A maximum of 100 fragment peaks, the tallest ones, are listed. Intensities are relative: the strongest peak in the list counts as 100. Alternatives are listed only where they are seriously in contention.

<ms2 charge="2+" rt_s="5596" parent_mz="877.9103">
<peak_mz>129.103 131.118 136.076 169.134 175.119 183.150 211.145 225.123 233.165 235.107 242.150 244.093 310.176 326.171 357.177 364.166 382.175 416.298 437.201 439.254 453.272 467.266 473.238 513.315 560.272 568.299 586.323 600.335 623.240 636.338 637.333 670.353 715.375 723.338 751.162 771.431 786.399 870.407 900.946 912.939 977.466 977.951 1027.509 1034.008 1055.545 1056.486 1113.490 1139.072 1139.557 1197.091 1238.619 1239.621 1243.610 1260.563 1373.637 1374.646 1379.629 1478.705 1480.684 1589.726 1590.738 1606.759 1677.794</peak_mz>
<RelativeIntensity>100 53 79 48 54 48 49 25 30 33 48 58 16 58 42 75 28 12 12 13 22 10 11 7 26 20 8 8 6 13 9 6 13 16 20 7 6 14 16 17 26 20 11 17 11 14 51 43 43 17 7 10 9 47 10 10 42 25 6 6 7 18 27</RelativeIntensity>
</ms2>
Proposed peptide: FSFLFGGEFYSYYK (0.99)
Formula: C90H111N15O22
Calculated mass: 1753.8028 Da
Error: +1.8 ppm
Explained intensity: 37%
Backbone bonds with an ion: 10 of 13
Source protein: Calcium homeostasis endoplasmic reticulum protein (Cherp, Q8CGZ0)
Protein positions: 44-57
Annotated peaks: 129.103 -> y(1)-H2O, 136.076 -> imm(Y), 235.107 -> b(2), 244.093 -> internal-GGE, 310.176 -> y(2), 364.166 -> b(3)-H2O, 382.175 -> b(3), 473.238 -> y(3), 560.272 -> y(4), 723.338 -> y(5), 870.407 -> y(6), 1056.486 -> y(8), 1113.490 -> y(9), 1260.563 -> y(10), 1373.637 -> y(11), 1374.646 -> y(11) 13C, 1589.726 -> y(13)-H2O, 1590.738 -> y(13)-NH3

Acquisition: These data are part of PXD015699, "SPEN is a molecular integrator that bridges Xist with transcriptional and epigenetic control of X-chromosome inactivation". The sample is from Mus musculus. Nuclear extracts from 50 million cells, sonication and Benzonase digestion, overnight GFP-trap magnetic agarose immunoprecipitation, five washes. The protease here was trypsin. Instrument = Q Exactive HF-X; fragmentation = HCD.